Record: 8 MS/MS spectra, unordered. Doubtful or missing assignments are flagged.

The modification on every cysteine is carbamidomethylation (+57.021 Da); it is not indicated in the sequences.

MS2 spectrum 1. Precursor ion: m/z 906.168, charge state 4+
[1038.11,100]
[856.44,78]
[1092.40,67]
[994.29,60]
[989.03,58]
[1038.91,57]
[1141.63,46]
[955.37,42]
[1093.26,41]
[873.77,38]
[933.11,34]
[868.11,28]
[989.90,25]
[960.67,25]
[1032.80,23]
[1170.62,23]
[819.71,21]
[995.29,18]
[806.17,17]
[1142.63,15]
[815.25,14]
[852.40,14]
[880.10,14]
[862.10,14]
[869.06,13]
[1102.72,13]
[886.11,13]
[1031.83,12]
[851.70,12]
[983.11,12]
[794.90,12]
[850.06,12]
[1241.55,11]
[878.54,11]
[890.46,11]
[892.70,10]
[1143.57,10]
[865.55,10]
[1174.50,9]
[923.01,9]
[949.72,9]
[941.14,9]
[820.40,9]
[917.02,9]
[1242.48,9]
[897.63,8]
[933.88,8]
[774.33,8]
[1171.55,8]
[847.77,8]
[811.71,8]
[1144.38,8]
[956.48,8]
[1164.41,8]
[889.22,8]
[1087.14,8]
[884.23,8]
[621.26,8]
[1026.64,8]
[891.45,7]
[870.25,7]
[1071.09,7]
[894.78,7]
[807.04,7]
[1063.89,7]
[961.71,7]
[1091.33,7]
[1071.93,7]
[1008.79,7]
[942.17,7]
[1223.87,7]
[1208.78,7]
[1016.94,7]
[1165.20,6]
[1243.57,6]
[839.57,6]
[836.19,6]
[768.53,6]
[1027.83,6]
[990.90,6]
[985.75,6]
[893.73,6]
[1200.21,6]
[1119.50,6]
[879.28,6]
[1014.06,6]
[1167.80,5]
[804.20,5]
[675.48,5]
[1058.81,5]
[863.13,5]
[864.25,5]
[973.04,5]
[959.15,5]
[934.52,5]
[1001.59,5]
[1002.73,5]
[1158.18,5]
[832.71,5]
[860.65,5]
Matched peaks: 1241.55 y10, 933.11 y17++, 955.37 y26+++, 989.03 y27+++ +T, 1038.11 y28+++ +M(ox), 1092.40 y29+++ +Y, 1141.63 y30+++ +F, 1242.48 y10 13C
Top candidate: ISFYM(ox)TNFGEEATHIGSASALHPEDMVFGQYR
Conf.: 0.80
Other candidates: anything else (0.20)
Precursor neutral mass: 3620.643 Da

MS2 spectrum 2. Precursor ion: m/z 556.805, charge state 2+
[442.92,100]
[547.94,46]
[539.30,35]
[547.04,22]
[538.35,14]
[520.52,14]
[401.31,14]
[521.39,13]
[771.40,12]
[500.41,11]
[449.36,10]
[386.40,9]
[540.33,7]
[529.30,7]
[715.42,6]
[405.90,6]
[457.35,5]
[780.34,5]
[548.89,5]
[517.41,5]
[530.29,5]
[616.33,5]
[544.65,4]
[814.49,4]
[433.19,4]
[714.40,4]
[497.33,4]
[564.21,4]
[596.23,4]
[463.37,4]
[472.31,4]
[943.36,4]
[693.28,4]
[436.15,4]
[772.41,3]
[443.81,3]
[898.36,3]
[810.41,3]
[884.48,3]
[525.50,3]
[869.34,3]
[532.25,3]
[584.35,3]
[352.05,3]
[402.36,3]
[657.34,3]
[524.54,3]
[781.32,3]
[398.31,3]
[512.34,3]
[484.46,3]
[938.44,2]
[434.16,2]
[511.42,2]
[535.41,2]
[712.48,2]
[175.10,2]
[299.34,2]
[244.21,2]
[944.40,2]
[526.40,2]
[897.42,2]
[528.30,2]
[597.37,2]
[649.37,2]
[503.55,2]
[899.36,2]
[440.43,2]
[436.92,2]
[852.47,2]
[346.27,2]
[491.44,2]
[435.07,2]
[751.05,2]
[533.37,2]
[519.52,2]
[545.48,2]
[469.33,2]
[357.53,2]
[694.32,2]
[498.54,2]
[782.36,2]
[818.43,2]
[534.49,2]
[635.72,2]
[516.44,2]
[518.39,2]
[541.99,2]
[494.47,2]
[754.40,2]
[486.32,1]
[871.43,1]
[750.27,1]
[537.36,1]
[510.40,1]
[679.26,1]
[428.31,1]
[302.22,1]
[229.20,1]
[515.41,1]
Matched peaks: 175.10 y1 +R, 401.31 y3 +PE, 529.30 y4 +K, 657.34 y5 +Q, 714.40 y6 +G, 771.40 y7 +G, 386.40 y7++, 884.48 y8 +L, 442.92 y8++, 500.41 y9++ +D, 584.35 b6, 712.48 b7 +K, 938.44 b9 +PE, 547.94 prec-H2O++, 402.36 y3 13C, 772.41 y7 13C
Top candidate: LDLGGQKPER
Conf.: 0.99
Modifications: none
Precursor neutral mass: 1111.595 Da
Order not fixed by the main ion series: P8-E9

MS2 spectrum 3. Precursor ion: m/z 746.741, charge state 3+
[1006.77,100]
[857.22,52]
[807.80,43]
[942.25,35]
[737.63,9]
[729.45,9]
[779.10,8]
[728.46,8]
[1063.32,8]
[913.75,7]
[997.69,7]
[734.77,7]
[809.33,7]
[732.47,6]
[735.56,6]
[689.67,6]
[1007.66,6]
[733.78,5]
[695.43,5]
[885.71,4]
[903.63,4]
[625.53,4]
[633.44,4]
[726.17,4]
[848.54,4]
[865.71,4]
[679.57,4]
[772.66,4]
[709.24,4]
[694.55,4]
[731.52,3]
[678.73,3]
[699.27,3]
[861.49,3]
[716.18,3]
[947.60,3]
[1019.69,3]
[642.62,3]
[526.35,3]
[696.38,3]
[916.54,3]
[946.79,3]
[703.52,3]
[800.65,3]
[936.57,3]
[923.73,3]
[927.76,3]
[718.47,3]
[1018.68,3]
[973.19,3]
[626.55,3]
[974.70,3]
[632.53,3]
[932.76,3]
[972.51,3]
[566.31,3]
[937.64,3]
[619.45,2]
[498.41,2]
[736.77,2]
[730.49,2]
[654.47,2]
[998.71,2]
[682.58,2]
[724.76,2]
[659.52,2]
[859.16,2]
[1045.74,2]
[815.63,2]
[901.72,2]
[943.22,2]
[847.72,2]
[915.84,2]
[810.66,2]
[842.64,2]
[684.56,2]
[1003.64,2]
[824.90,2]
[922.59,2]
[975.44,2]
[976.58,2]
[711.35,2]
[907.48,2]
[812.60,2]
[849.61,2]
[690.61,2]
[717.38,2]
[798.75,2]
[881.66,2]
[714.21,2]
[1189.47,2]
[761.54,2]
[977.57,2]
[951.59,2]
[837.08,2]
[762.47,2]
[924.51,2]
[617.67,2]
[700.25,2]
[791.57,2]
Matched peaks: 779.10 y13++, 807.80 y14++ +G, 857.22 y15++ +V, 942.25 y17++ +GI, 1006.77 y18++ +E, 526.35 b5
Top candidate: ILEGIVGSIVTQNVTEYM(ox)KK
Conf.: 0.99
Modifications: oxidation on M18
Precursor neutral mass: 2237.201 Da
Order not fixed by the main ion series: G4-I5, S8-K20

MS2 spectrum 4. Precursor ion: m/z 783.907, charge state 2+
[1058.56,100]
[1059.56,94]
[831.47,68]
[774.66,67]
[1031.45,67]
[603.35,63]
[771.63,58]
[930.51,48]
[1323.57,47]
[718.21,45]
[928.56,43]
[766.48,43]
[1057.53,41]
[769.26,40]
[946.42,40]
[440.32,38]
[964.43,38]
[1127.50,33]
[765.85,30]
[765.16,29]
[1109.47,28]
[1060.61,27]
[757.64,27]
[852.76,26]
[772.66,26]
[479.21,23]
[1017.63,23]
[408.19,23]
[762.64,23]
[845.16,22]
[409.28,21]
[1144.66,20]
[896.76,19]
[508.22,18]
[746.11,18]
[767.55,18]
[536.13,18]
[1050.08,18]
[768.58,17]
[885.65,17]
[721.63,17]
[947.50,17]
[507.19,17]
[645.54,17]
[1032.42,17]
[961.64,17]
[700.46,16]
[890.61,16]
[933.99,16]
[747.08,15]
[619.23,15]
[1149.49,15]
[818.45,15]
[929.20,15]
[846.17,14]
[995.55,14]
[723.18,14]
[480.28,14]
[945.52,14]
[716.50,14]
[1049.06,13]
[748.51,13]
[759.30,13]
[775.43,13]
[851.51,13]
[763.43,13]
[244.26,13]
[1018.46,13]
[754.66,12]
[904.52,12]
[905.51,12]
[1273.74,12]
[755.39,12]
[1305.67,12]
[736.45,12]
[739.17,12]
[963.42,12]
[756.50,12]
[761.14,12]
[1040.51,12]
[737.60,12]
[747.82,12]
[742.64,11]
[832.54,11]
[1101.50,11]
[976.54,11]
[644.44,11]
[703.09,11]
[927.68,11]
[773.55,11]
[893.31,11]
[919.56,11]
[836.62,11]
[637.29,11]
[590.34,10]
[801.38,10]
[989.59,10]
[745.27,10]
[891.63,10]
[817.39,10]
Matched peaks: 244.26 y2 +PK, 440.32 y4 +PV, 603.35 y5 +Y, 716.50 y6 +L, 831.47 y7 +D, 930.51 y8 +V, 1031.45 y9 +T, 1144.66 y10 +L, 536.13 b5, 637.29 b6 +T, 964.43 b9 +VDL, 1127.50 b10 +Y, 1323.57 b12 +PV, 619.23 b6-H2O, 946.42 b9-H2O, 1109.47 b10-H2O, 1305.67 b12-H2O, 508.22 a5, 774.66 prec-H2O++, 832.54 y7 13C, 947.50 b9-H2O 13C, 1032.42 y9 13C
Top candidate: DGSYLTVDLYPVPK
Conf.: 0.99
Modifications: none
Precursor neutral mass: 1565.799 Da
Order not fixed by the main ion series: D1-Y4, P11-V12, P13-K14

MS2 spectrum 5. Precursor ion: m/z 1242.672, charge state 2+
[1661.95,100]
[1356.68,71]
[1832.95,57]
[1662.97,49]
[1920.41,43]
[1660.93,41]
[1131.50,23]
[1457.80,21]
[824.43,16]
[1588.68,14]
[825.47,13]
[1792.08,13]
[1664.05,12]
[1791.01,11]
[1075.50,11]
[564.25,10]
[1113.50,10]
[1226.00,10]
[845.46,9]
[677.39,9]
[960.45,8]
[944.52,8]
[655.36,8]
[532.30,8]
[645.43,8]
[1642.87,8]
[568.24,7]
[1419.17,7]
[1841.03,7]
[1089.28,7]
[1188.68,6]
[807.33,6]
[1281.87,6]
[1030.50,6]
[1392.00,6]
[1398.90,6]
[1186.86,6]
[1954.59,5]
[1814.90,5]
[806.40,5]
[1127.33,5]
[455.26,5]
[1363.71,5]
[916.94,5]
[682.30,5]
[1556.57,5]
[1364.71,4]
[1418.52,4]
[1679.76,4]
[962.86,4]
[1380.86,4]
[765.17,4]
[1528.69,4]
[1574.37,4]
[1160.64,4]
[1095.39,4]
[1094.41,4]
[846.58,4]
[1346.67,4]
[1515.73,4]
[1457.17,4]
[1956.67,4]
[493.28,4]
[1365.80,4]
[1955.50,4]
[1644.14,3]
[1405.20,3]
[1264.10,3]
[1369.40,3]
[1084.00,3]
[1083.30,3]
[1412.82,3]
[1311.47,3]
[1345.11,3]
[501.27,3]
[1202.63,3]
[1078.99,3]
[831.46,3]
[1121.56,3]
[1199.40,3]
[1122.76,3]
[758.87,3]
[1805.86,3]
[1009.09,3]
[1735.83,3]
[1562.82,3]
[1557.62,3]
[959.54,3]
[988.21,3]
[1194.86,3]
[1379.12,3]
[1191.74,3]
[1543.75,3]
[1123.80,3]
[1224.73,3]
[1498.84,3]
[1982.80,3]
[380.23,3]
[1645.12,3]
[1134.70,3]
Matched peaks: 532.30 y5, 645.43 y6 +I, 845.46 y8 +SI, 1660.93 y15, 824.43 b7, 1642.87 y15-H2O, 493.28 b4-H2O, 564.25 b5-H2O, 677.39 b6-H2O, 806.40 b7-H2O, 846.58 y8 13C
Top candidate: SFLYALEPSLQNYLSIITANVK
Conf.: 0.90
Modifications: none
Precursor neutral mass: 2483.329 Da
Order not fixed by the main ion series: S1-E7, P8-L14, S15-I16, T18-K22

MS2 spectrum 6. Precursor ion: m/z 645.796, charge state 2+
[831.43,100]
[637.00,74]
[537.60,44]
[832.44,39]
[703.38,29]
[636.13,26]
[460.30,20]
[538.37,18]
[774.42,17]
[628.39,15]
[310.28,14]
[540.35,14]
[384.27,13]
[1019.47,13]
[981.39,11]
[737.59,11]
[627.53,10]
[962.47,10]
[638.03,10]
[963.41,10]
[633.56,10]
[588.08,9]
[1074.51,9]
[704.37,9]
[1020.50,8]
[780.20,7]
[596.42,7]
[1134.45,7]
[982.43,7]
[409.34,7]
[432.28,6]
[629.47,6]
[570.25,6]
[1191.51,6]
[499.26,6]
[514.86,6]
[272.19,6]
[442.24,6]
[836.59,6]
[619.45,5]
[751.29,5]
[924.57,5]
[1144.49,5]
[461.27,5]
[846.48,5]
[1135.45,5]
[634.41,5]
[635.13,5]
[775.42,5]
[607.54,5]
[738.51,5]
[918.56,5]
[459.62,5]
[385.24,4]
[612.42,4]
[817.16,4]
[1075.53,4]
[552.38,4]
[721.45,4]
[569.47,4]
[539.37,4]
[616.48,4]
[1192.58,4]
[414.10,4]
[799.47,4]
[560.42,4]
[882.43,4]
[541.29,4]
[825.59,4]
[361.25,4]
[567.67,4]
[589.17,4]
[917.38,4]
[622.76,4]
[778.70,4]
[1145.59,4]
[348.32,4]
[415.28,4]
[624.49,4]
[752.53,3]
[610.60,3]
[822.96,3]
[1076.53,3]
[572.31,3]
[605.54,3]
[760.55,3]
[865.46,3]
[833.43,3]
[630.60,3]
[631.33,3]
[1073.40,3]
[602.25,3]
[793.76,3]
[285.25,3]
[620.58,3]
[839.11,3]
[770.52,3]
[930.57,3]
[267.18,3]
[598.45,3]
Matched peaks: 310.28 y2 +YK, 409.34 y3 +V, 540.35 y4 +M, 703.38 y5 +Y, 774.42 y6 +A, 831.43 y7 +G, 962.47 y8 +M, 1019.47 y9 +G, 1134.45 y10 +D, 1191.51 y11 +G, 272.19 b3 +VGD, 460.30 b5 +GM, 751.29 b8 +GAY, 882.43 b9 +M, 981.39 b10 +V, 1144.49 b11 +Y, 442.24 b5-H2O, 499.26 b6-H2O, 570.25 b7-H2O, 432.28 a5, 637.00 prec-H2O++, 461.27 b5 13C, 541.29 y4 13C, 704.37 y5 13C, 775.42 y6 13C, 832.44 y7 13C, 982.43 b10 13C, 1020.50 y9 13C, 1135.45 y10 13C, 1145.59 b11 13C, 1192.58 y11 13C
Top candidate: VGDGMGAYMVYK
Conf.: 0.99
Modifications: none
Precursor neutral mass: 1289.577 Da
Order not fixed by the main ion series: none

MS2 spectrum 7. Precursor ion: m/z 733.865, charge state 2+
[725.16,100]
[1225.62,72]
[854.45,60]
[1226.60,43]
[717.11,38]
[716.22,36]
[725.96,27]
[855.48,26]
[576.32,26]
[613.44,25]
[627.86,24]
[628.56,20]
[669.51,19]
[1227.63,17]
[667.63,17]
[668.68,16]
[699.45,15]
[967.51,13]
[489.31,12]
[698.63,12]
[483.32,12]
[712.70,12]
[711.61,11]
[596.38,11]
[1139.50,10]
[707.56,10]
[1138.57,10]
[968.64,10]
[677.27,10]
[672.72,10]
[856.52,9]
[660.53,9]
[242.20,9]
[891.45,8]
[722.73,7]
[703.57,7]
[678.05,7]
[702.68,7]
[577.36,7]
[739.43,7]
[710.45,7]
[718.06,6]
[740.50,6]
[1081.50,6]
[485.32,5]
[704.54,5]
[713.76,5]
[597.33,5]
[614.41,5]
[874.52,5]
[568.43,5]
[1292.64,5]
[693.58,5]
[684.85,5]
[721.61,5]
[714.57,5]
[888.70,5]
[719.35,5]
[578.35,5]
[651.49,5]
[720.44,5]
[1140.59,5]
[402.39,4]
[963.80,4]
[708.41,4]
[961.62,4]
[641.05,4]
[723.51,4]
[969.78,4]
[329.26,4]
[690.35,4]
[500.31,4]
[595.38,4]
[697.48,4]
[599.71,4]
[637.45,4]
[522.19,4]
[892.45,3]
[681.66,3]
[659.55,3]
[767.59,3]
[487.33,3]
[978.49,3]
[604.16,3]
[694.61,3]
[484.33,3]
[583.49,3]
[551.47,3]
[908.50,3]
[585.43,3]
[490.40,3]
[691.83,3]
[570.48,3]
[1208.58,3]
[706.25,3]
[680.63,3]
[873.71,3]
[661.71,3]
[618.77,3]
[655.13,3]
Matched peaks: 402.39 y3 +NIR, 489.31 y4 +S, 576.32 y5 +S, 739.43 y6 +Y, 854.45 y7 +D, 967.51 y8 +I, 1081.50 y9 +N, 1138.57 y10 +G, 1225.62 y11 +S, 677.27 y12++ +Q, 242.20 b2 +LQ, 329.26 b3 +S, 500.31 b5 +GN, 891.45 b8 +IDY, 978.49 b9 +S, 1292.64 b12 +SNI, 1208.58 y11-NH3, 483.32 b5-NH3, 595.38 b6-H2O, 596.38 b6-NH3, 710.45 b7-H2O, 874.52 b8-NH3, 613.44 b6 or y11++, 725.16 prec-H2O++, 490.40 y4 13C, 577.36 y5 13C, 597.33 b6-NH3 13C, 855.48 y7 13C, 892.45 b8 13C, 968.64 y8 13C, 1226.60 y11 13C
Top candidate: LQSGNIDYSSNIR
Conf.: 0.99
Modifications: none
Precursor neutral mass: 1465.715 Da
Order not fixed by the main ion series: N11-I12

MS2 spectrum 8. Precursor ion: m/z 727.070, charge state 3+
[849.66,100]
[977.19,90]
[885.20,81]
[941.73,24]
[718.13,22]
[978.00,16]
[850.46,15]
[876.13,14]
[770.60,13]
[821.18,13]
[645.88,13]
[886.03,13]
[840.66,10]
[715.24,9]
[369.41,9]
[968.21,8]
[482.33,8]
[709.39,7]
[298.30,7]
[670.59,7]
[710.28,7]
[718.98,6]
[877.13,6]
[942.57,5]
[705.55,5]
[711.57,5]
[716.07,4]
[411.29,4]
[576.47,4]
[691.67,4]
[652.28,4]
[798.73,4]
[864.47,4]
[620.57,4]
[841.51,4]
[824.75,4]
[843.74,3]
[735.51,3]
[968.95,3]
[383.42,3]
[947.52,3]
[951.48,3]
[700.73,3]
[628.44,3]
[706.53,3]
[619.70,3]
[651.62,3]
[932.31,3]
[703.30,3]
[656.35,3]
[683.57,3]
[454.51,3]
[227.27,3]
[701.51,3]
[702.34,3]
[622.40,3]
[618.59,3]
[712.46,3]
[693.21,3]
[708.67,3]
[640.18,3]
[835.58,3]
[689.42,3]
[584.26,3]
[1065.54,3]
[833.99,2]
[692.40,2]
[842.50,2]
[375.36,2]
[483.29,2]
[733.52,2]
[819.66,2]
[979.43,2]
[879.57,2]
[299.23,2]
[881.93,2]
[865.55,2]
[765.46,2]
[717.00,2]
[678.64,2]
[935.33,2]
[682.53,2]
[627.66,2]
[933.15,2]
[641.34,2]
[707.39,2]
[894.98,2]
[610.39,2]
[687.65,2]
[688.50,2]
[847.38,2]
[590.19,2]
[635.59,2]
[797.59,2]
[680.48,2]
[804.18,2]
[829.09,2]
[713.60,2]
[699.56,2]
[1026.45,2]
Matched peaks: 798.73 y8, 770.60 y15++, 821.18 y16++ +T, 849.66 y17++ +G, 885.20 y18++ +A, 977.19 y20++ +AI, 227.27 b2 +LI, 298.30 b3 +A, 711.57 b8, 840.66 b9 +E, 941.73 b10 or y19++, 841.51 b9 13C
Top candidate: LIAIAGTAETSSEHPLASAIVK
Conf.: 0.99
Modifications: none
Precursor neutral mass: 2178.188 Da
Order not fixed by the main ion series: T10-H14, P15-K22

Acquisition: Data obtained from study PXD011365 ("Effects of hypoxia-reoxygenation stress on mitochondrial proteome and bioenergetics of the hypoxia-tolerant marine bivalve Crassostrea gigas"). The sample under study is from Magallana gigas. Protease: trypsin. Fragment tolerance: 0.5 m/z.